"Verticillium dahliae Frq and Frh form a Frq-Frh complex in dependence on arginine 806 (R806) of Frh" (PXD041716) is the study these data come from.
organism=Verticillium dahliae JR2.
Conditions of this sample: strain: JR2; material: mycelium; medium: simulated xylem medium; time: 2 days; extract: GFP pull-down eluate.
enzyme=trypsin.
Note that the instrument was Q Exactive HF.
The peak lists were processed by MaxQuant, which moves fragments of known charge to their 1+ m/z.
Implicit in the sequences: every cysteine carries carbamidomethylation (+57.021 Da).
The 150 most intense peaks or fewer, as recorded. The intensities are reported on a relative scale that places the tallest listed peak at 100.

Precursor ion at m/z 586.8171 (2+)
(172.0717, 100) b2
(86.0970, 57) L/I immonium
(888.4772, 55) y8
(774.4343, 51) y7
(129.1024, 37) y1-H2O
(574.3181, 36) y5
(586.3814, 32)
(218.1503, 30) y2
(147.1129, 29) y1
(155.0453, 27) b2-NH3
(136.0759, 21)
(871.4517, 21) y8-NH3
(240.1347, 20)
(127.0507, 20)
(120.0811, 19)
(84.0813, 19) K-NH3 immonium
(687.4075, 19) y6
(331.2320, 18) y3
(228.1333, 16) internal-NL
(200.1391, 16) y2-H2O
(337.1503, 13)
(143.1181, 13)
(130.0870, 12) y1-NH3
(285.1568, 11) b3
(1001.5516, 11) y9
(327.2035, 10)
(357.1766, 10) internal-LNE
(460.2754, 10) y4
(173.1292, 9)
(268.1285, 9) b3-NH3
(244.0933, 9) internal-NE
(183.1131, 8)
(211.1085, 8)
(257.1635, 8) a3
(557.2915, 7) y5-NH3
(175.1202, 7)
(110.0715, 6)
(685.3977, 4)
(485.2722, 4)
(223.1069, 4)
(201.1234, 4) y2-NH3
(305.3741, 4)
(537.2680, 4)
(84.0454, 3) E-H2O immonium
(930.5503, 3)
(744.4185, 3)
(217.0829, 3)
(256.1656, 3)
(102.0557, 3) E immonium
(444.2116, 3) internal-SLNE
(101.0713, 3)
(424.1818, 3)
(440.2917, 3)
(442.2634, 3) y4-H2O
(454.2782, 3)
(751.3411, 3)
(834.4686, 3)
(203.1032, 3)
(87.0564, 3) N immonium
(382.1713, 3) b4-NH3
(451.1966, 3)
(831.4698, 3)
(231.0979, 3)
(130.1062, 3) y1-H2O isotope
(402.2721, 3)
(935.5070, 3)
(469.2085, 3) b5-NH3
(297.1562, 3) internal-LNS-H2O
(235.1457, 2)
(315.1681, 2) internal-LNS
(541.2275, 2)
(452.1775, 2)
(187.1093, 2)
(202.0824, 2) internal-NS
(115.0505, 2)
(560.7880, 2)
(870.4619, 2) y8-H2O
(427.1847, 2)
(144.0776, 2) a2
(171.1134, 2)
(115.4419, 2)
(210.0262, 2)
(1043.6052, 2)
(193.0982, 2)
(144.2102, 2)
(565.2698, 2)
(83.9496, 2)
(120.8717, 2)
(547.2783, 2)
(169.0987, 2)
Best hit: GNLNSLNELAK - very high, 99%
PTMs: none | Chemical formula: C49H85N15O18 | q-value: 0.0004 | Measured neutral mass: 1171.620 Da